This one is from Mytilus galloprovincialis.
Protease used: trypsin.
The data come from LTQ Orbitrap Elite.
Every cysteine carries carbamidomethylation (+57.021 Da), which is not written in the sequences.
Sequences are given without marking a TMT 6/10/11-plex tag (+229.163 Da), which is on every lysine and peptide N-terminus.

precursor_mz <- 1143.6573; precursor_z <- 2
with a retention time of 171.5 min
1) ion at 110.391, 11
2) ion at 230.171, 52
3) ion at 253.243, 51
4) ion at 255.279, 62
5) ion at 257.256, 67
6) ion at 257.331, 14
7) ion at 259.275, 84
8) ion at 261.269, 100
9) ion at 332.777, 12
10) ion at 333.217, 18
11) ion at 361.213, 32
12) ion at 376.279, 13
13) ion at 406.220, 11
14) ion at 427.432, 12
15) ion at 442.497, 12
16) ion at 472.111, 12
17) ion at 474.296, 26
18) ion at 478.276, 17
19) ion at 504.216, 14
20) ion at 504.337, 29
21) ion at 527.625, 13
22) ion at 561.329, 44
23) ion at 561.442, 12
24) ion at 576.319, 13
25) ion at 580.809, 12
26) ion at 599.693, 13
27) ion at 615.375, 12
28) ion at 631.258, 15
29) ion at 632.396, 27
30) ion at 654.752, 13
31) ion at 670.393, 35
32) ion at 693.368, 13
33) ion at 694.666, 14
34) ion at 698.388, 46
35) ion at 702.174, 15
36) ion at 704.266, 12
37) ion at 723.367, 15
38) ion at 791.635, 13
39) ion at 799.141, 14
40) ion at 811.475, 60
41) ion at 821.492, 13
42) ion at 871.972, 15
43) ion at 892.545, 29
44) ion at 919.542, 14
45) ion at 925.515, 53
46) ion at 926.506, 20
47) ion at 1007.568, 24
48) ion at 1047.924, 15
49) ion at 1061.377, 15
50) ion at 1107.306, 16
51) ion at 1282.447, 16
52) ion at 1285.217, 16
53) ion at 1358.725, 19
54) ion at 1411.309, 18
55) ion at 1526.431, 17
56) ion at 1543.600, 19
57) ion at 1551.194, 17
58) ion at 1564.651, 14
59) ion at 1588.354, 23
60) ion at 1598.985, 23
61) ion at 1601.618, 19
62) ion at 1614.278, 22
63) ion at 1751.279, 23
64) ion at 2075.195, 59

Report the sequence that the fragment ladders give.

The neutral mass of the precursor (m/z 1143.6573, 2+) is 2285.300 Da.

y ions in order from the C-terminus, measured from water plus a proton (19.018):
y1 376.279: +357.261 = K(+229.16)
y2 504.337: +128.058 = Q
y3 632.396: +128.059 = Q
y5 892.545: +260.149 = perhaps F + L/I (order unknown)
y6 1007.568: +115.023 = D
Spacing between the final y ion and MH+: 1278.74 = an unread stretch

We read the b series from the N-terminus, starting from a proton (1.007):
b1 361.213: +360.206 = M with the terminal +229.16
b2 474.296: +113.083 = L/I
b3 561.329: +87.033 = S
b4 698.388: +137.059 = H
b5 811.475: +113.087 = L/I
b6 925.515: +114.040 = N

Across the two ladders, b 925.515 to the complement of y 1007.568: 354.23 = an unread stretch

From these steps alone: MLSHLN<354.23>D<260.149>QQK. L = Leu or Ile.

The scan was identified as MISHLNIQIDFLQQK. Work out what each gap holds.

354.23: IQI, 354.227 by calculation
260.149: FL, 260.152 by calculation
The peptide's calculated mass is 2285.297 Da.

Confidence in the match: 99%
Peak identities: 811.475 [b5], 925.515 [b6], 230.171 [whole tag], 698.388 [b4], 561.329 [b3], 670.393 [a4], 361.213 [b1], 892.545 [y5], 504.337 [y2], 632.396 [y3], 474.296 [b2], 1007.568 [y6], 333.217 [a1], 478.276 [internal-HLNI], 376.279 [y1], 615.375 [y3-NH3]